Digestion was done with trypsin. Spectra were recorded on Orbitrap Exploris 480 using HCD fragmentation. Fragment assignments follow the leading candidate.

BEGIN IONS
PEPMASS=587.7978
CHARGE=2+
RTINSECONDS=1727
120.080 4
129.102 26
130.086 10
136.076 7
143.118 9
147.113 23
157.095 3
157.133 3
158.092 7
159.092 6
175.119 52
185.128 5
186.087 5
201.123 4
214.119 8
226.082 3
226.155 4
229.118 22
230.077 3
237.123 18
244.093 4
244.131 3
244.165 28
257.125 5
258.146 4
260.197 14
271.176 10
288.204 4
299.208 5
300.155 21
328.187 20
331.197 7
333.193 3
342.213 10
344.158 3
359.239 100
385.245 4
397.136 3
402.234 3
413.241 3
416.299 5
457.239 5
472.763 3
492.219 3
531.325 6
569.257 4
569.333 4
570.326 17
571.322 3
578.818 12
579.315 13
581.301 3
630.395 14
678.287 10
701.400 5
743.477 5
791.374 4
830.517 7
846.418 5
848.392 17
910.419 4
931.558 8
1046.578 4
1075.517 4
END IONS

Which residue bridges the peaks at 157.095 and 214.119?
Difference 57.024, in line with glycine (G) (residue mass 57.021).

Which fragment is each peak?
y1 147.11, y4 492.22, y6 678.29, y7 791.37, y8 848.39, y11 1075.52, b2 157.10, b3 214.12, y1-17 130.09, a2 129.10

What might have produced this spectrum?
VGGIGLGEC[+57.0215]QGK (99%)

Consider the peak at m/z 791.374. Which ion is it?
m/z 791.374 is y7: the last 7 residues (LGECQGK), charge 1+.

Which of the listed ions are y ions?
y1, y4, y6, y7, y8 and y11.

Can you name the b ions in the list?
b2 and b3.